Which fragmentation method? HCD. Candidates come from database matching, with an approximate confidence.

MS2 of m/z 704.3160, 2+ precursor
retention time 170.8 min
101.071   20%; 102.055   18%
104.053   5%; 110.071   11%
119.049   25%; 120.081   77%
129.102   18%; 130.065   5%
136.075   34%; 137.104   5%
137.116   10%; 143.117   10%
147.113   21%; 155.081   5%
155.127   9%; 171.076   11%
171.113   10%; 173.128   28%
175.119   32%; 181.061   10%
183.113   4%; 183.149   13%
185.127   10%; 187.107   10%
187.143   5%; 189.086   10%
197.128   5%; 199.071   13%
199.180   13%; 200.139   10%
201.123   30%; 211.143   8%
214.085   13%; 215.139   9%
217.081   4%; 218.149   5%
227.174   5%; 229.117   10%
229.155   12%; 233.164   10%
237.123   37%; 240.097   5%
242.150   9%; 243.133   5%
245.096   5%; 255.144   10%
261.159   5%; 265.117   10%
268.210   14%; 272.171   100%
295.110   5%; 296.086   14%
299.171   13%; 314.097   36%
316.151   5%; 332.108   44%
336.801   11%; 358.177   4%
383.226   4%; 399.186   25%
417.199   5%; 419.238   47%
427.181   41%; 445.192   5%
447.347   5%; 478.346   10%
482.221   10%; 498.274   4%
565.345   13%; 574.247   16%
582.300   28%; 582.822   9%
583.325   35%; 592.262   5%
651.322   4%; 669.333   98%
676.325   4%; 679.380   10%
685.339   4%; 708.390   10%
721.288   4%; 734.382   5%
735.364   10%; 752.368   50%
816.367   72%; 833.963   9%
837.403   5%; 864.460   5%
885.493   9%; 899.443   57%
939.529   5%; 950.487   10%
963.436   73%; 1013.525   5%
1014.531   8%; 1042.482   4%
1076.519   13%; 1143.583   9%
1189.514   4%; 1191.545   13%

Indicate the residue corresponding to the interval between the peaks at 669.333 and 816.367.
Taking the difference yields 147.034, in agreement with methionine (M) with oxidation, residue mass 147.035.

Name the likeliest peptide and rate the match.
ESDLFM(+15.99)SYFPR
Chance of being right: 99%

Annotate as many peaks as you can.
102.055 → a1
104.053 → imm. M
120.081 → imm. F
136.075 → imm. Y
175.119 → y1
189.086 → a2
199.071 → b2-H2O
201.123 → internal DL-CO
217.081 → b2
229.117 → internal DL
233.164 → internal LF-CO
255.144 → y2-NH3
261.159 → internal LF
272.171 → y2
295.110 → internal FM(+15.99)
314.097 → b3-H2O
316.151 → internal SDL
332.108 → b3
417.199 → a4
419.238 → y3
427.181 → b4-H2O
445.192 → b4
482.221 → y7 2+
574.247 → b5-H2O
582.300 → y4
592.262 → b5
651.322 → y5-H2O
669.333 → y5
721.288 → b6-H2O
752.368 → y6-CH4SO
816.367 → y6
899.443 → y7-CH4SO
963.436 → y7
1076.519 → y8
1191.545 → y9

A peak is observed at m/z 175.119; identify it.
The peak at m/z 175.119 is y1: the last residue (R), charge 1+.